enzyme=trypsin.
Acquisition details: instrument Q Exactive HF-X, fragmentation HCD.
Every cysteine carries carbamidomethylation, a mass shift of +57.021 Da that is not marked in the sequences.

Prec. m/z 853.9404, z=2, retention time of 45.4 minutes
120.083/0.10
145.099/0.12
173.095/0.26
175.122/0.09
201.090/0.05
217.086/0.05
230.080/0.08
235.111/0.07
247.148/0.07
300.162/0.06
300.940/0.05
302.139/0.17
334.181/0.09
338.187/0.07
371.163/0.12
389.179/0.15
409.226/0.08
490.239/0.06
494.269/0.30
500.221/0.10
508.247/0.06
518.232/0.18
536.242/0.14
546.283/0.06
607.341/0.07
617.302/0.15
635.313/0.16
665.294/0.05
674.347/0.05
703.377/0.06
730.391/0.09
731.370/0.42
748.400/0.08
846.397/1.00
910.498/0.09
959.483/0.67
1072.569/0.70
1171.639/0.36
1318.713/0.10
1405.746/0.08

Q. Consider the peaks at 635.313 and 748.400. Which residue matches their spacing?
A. Gap of 113.087 observed, consistent with residue mass 113.084 for leucine or isoleucine (L/I).

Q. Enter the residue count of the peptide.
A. Its length is 15 residues.

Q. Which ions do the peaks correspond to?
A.
ion	m/z
y1 +R	175.122
y2 +Y	338.187
y3 +A	409.226
y4 +H	546.283
y5 +Q	674.347
y6 +G	731.370
y7 +N(deam)	846.397
y8 +I	959.483
y9 +L	1072.569
y10 +V	1171.639
y11 +F	1318.713
y12 +S	1405.746
y12(2+)	703.377
b2 +TA	173.095
b3 +E	302.139
b5 +SF	536.242
b6 +V	635.313
b7 +L	748.400
b4-H2O	371.163
b5-H2O	518.232
b6-H2O	617.302
b7-H2O	730.391
a2	145.099
a5	508.247
int. AE	201.090
int. ES	217.086
int. SF	235.111
int. FV	247.148
int. SFV	334.181
immonium F	120.083

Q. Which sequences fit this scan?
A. TAESFVLIN(deam)GQHAYR
Reliability: confident
Could also be: -